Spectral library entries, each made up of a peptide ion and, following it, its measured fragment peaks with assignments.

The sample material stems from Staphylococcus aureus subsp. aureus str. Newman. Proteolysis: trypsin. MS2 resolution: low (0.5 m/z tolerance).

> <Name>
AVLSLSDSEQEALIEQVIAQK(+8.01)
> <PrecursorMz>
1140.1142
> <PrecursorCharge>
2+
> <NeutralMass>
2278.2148
peak_mz	Height	label
823.58	999	y7
1120.87	687	y10
1322.50	658
936.69	620	y8
1049.61	589	y9
1377.88	450	y12
1456.84	432	b14
1124.25	395
1438.87	344	b14-H2O
1343.77	324	b13
1796.01	312	y16
1230.79	308	b12
1926.05	293	b18
1249.91	288	y11
1095.67	285
1414.89	270
1113.43	233
1121.69	217	y10 13C
1030.38	188	b10
1709.04	182	y15
1594.04	179	y14
694.54	164	y6
1055.10	154	y19 2+
467.27	140	y4
1471.59	138
1545.06	134
929.59	132
1325.80	131	b13-H2O
1506.71	130	y13
1104.92	128	y20 2+
954.91	125
1415.52	125
1102.82	121	y10-H2O
1812.98	120	b17
1046.45	120
919.63	119	y8-NH3
1229.69	118
796.46	118
1219.90	111
1199.95	109
1212.62	104	b12-H2O
1050.57	103	y9 13C
1360.93	96	y12-NH3
1795.11	95	b17-H2O
1031.18	94	b10 13C
1340.79	93
793.37	93
884.31	89
1280.85	89
935.65	88
947.53	88
981.34	87
1414.21	86
1909.24	86	y17
778.51	84
963.79	84
1585.94	83	b15
1249.09	83
1328.28	83
1159.67	80	b11
566.42	79	y5
1300.17	78
1191.22	77
806.56	77	y7-NH3
//
Conf.: 99%